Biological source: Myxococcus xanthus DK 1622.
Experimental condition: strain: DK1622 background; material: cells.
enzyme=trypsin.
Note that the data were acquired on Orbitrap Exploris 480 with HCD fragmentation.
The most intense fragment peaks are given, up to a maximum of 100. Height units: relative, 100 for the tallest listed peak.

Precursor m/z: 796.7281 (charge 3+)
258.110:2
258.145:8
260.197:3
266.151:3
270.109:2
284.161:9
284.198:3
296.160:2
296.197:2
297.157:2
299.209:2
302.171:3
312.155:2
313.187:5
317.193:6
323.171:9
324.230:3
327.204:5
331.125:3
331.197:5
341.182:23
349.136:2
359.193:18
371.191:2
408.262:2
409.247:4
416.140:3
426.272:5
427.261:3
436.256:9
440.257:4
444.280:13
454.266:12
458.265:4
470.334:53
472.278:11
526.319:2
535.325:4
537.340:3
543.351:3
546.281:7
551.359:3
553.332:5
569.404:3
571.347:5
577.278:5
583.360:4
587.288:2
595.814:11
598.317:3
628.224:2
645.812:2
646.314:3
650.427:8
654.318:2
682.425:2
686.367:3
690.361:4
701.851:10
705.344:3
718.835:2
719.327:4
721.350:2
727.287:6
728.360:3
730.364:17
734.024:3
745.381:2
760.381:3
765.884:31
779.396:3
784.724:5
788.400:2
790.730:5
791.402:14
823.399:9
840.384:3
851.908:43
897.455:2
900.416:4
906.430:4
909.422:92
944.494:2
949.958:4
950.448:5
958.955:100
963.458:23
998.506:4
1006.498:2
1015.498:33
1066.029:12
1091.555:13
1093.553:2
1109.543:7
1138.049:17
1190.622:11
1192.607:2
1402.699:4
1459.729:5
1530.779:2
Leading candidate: LGSTLVDGDAGPDVKGDTLMEAAR, 0.99
Molecular formula: C99H166N28O38S | Mass error: -0.6 ppm | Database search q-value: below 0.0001 | Protein: Polyprenyl synthase family protein (MXAN_3678, Q1D658) | Protein positions: 18-41 | Organism: Myxococcus xanthus | Stretches of unproven order: P12-D13, M20-E21, A22-R24
Assignments: 317.193 y3, 577.278 y5, 690.361 y6, 791.402 y7, 906.430 y8, 963.458 y9, 1091.555 y10, 546.281 y10^2, 1190.622 y11, 595.814 y11^2, 1402.699 y13, 701.851 y13^2, 1459.729 y14, 730.364 y14^2, 765.884 y15^2, 823.399 y16^2, 851.908 y17^2, 909.422 y18^2, 958.955 y19^2, 1015.498 y20^2, 1066.029 y21^2, 1109.543 y22^2, 1138.049 y23^2, 258.145 b3, 359.193 b4, 472.278 b5, 571.347 b6, 686.367 b7, 900.416 y18-18^2, 949.958 y19-18^2, 950.448 y19-17^2, 1006.498 y20-18^2, 341.182 b4-18, 454.266 b5-18, 553.332 b6-18, 897.455 b19-18^2, 331.197 a4, 444.280 a5, 543.351 a6, 790.730 precursor-18^3, 270.109 int GPD, 284.161 int STL-18, 302.171 int STL, 312.155 int PDV